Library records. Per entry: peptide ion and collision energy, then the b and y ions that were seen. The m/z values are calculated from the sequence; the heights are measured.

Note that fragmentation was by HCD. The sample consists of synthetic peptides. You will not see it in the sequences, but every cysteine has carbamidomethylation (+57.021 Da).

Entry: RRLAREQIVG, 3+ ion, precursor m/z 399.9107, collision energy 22
157.108  7 [b2²⁺];
175.108  47 [y2];
288.192  3 [y3];
327.220  27 [b5²⁺];
391.741  43 [b6²⁺];
416.250  7 [y4];
455.770  15 [b7²⁺];
512.312  100 [b8²⁺];
521.312  4 [y9²⁺];
561.846  30 [b9²⁺];
885.515  4 [y8]

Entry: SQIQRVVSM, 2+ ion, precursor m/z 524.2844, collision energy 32
150.058  36 [y1];
216.098  77 [b2];
237.090  61 [y2];
307.174  13 [b5²⁺];
329.182  6 [b3];
336.159  1 [y3];
356.709  6 [b6²⁺];
406.243  1 [b7²⁺];
416.739  1 [y7²⁺];
591.328  15 [y5];
613.342  22 [b5];
712.410  31 [b6];
719.387  55 [y6];
811.478  46 [b7];
832.471  100 [y7];
898.510  12 [b8]

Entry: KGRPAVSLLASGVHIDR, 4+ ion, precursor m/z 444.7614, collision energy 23
175.119  13 [y1];
270.648  46 [y4²⁺];
290.146  6 [y2];
305.195  11 [b6²⁺];
320.182  5 [y5²⁺];
323.182  10 [y9³⁺];
348.693  12 [y6²⁺];
392.209  30 [y7²⁺];
403.230  29 [y3];
405.253  22 [b8²⁺];
427.728  90 [y8²⁺];
458.605  9 [b14³⁺];
461.795  19 [b9²⁺];
484.270  100 [y9²⁺];
497.314  11 [b10²⁺];
540.289  34 [y4];
540.812  19 [y10²⁺];
549.981  63 [y16³⁺];
569.341  24 [b12²⁺];
584.328  35 [y11²⁺];
609.383  10 [b6];
618.875  11 [b13²⁺];
696.379  10 [y6];
783.411  9 [y7];
809.499  6 [b8];
854.448  11 [y8];
967.532  4 [y9]

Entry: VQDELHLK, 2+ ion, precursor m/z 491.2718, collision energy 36
147.113  29 [y1];
228.134  35 [b2];
255.674  1 [y4²⁺];
260.197  41 [y2];
320.195  1 [y5²⁺];
343.161  7 [b3];
377.708  1 [y6²⁺];
397.256  83 [y3];
472.204  3 [b4];
510.340  36 [y4];
585.288  1 [b5];
639.382  27 [y5];
722.347  3 [b6];
754.409  100 [y6];
882.468  24 [y7]

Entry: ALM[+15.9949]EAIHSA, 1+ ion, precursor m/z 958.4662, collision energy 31
314.146  100 [y3];
427.230  15 [y4];
461.206  23 [b4];
498.267  14 [y5];
532.244  47 [b5];
645.328  15 [b6];
782.387  27 [b7]

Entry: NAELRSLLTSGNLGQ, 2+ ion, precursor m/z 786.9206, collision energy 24
147.076  51 [y1];
186.087  17 [b2];
204.098  70 [y2];
315.130  15 [b3];
317.182  34 [y3];
428.214  6 [b4];
431.225  8 [y4];
449.261  1 [b8²⁺];
488.246  20 [y5];
499.785  3 [b9²⁺];
543.301  2 [b10²⁺];
571.812  5 [b11²⁺];
575.278  37 [y6];
584.315  16 [b5];
628.833  52 [b12²⁺];
676.326  56 [y7];
685.375  100 [b13²⁺];
694.381  5 [y13²⁺];
713.886  22 [b14²⁺];
729.899  1 [y14²⁺];
784.431  42 [b7];
789.410  21 [y8];
897.515  87 [b8];
902.494  2 [y9];
989.526  4 [y10];
998.563  50 [b9];
1085.595  24 [b10];
1142.616  14 [b11];
1145.627  7 [y11];
1256.659  41 [b12];
1258.711  8 [y12];
1369.743  45 [b13];
1387.754  4 [y13];
1426.765  29 [b14]

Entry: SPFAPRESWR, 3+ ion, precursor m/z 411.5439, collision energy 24
175.119  1 [y1];
185.092  7 [b2];
328.679  1 [b6²⁺];
332.160  1 [b3];
361.198  1 [y2];
367.191  1 [y5²⁺];
403.198  1 [b4];
415.717  12 [y6²⁺];
448.230  1 [y3];
451.236  24 [y7²⁺];
524.770  100 [y8²⁺];
529.756  1 [b9²⁺];
573.296  18 [y9²⁺];
577.273  1 [y4]

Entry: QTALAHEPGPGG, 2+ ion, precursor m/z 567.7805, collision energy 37
133.061  1 [y2];
230.114  100 [y3];
287.135  35 [y4];
301.151  7 [b3];
384.188  85 [y5];
513.230  5 [y6];
622.331  2 [b6];
650.289  3 [y7];
721.326  9 [y8];
834.410  5 [y9];
905.448  10 [y10];
1006.495  3 [y11]

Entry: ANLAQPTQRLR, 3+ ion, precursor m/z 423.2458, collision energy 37
175.119  80 [y1];
186.087  74 [b2];
286.685  2 [y4²⁺];
288.203  17 [y2];
299.171  11 [b3];
337.209  7 [y5²⁺];
385.735  100 [y6²⁺];
444.304  3 [y3];
449.764  27 [y7²⁺];
485.283  73 [y8²⁺];
541.825  43 [y9²⁺];
547.309  8 [b10²⁺];
572.363  2 [y4];
598.847  8 [y10²⁺];
673.410  4 [y5];
770.463  43 [y6]

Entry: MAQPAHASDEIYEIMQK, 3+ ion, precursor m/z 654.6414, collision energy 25
136.075  9 [Imm-Y];
147.113  7 [y1];
203.085  18 [b2];
275.171  3 [y2];
318.650  2 [b6²⁺];
331.143  18 [b3];
397.684  1 [b8²⁺];
406.205  19 [y6²⁺];
406.212  19 [y3];
455.198  1 [b9²⁺];
462.747  3 [y7²⁺];
519.296  9 [y4];
519.719  15 [b10²⁺];
576.261  9 [b11²⁺];
648.339  24 [y5];
722.314  7 [b13²⁺];
732.345  7 [y12²⁺];
811.402  48 [y6];
816.390  100 [y14²⁺];
880.420  17 [y15²⁺];
915.938  40 [y16²⁺];
924.486  7 [y7];
1038.431  28 [b10];
1151.515  11 [b11];
1255.588  5 [y10]